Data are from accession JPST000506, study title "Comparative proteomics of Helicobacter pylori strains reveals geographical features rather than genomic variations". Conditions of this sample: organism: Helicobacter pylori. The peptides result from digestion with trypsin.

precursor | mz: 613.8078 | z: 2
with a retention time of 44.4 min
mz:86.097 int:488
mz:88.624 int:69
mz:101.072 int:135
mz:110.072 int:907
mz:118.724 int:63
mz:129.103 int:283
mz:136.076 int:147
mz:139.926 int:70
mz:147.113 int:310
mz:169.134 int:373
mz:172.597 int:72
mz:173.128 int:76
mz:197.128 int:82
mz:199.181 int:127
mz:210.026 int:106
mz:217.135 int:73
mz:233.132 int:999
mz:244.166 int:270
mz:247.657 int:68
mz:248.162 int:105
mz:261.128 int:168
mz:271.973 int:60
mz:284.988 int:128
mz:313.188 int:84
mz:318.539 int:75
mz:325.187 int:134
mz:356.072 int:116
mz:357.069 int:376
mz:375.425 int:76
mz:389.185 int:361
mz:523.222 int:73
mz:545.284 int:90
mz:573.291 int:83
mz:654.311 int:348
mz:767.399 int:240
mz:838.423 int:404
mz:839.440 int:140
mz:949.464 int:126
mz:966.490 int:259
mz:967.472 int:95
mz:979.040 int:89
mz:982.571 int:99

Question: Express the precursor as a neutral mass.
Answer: Multiplying (m/z − 1.00728) by 2 gives a neutral mass of 1225.601 Da.

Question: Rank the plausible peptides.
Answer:
1) M[+15.9949]LQAIYNETK 0.99

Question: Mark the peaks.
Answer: 86.097 = L/I immonium, 101.072 = Q immonium, 129.103 = y1-H2O, 136.076 = Y immonium, 147.113 = y1, 197.128 = b2-CH4SO, 233.132 = a2, 248.162 = y2, 261.128 = b2, 313.188 = internal LQA, 325.187 = b3-CH4SO, 389.185 = b3, 654.311 = y5, 767.399 = y6, 838.423 = y7, 949.464 = y8-NH3, 966.490 = y8

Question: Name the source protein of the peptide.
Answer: Ribosome-recycling factor (frr, P56398, Helicobacter pylori), residues 1 to 10.